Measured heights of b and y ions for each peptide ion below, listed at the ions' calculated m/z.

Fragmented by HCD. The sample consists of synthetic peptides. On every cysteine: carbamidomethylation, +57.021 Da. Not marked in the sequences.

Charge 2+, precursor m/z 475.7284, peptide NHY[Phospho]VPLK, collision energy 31
147.113 / 85% y1
252.109 / 58% b2
260.197 / 10% y2
297.607 / 4% b4(2+)
346.134 / 5% b5(2+)
357.250 / 52% y3
418.707 / 68% y6(2+)
456.318 / 15% y4
495.139 / 44% b3
594.207 / 100% b4
691.260 / 15% b5
699.348 / 57% y5
804.344 / 16% b6
836.407 / 4% y6

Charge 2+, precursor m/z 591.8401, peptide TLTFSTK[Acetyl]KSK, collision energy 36
147.113 / 21% y1
215.139 / 77% b2
234.145 / 19% y2
316.187 / 20% b3
360.716 / 4% y6(2+)
362.240 / 26% y3
434.250 / 11% y7(2+)
484.774 / 26% y8(2+)
532.345 / 22% y4
541.316 / 5% y9(2+)
633.393 / 28% y5
720.425 / 87% y6
867.493 / 61% y7
968.541 / 100% y8
1081.625 / 3% y9

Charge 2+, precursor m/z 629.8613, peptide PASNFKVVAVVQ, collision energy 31
147.076 / 100% y1
169.097 / 14% b2
246.145 / 75% y2
256.129 / 4% b3
345.213 / 4% y3
422.240 / 7% b8(2+)
457.758 / 23% b9(2+)
507.293 / 33% b10(2+)
517.241 / 15% b5
645.336 / 12% b6
744.404 / 18% b7
843.472 / 22% b8
914.509 / 41% b9
1013.578 / 65% b10
1112.646 / 20% b11
1161.663 / 4% y11

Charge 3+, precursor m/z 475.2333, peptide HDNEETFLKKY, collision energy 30
182.081 / 29% y1
253.093 / 30% b2
276.181 / 10% y4(2+)
310.176 / 46% y2
313.114 / 7% b5(2+)
349.715 / 32% y5(2+)
363.638 / 15% b6(2+)
367.136 / 31% b3
400.239 / 37% y6(2+)
438.271 / 42% y3
496.179 / 100% b4
529.282 / 4% y8(2+)
551.355 / 46% y4
586.303 / 11% y9(2+)
621.809 / 22% b10(2+)
625.221 / 78% b5
643.817 / 12% y10(2+)
698.424 / 42% y5
726.269 / 37% b6
799.471 / 27% y6
873.337 / 15% b7
986.421 / 10% b8

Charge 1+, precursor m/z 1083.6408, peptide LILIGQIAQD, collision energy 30
227.175 / 73% b2
262.103 / 17% y2
333.140 / 13% y3
340.259 / 100% b3
446.225 / 5% y4
453.344 / 26% b4
510.365 / 12% b5
574.283 / 5% y5
638.424 / 59% b6
744.389 / 5% y7
751.508 / 15% b7
822.545 / 8% b8
857.473 / 4% y8

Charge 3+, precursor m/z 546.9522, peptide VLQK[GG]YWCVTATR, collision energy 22
175.119 / 4% y1
213.160 / 26% b2
224.629 / 3% y4(2+)
274.164 / 3% y5(2+)
276.167 / 3% y2
341.218 / 8% b3
347.204 / 10% y3
354.179 / 11% y6(2+)
447.219 / 16% y7(2+)
448.251 / 53% y4
466.753 / 10% b6(2+)
528.750 / 9% y8(2+)
546.768 / 100% b7(2+)
583.356 / 5% b4
596.303 / 6% b8(2+)
646.826 / 2% b9(2+)
649.819 / 30% y9(2+)
707.350 / 33% y6
713.848 / 76% y10(2+)
746.420 / 11% b5
770.390 / 20% y11(2+)
893.430 / 8% y7
932.499 / 5% b6
1056.493 / 4% y8
1092.530 / 4% b7
1191.598 / 1% b8

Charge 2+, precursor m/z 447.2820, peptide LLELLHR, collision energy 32
175.119 / 27% y1
227.175 / 29% b2
269.677 / 2% y4(2+)
312.178 / 13% y2
334.198 / 3% y5(2+)
356.218 / 9% b3
390.740 / 9% y6(2+)
425.262 / 22% y3
469.302 / 2% b4
538.346 / 35% y4
667.389 / 100% y5
780.473 / 25% y6

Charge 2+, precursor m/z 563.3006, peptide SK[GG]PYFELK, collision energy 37
147.113 / 19% y1
260.197 / 25% y2
330.177 / 14% b2
389.239 / 14% y3
398.716 / 2% y6(2+)
519.785 / 2% y7(2+)
536.308 / 32% y4
699.371 / 13% y5
796.424 / 100% y6

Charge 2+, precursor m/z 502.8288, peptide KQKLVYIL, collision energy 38
132.102 / 67% y1
245.186 / 50% y2
257.161 / 28% b2
299.208 / 6% b5(2+)
380.739 / 9% b6(2+)
385.256 / 24% b3
498.340 / 43% b4
597.408 / 57% b5
748.497 / 4% y6
760.472 / 100% b6
873.556 / 11% b7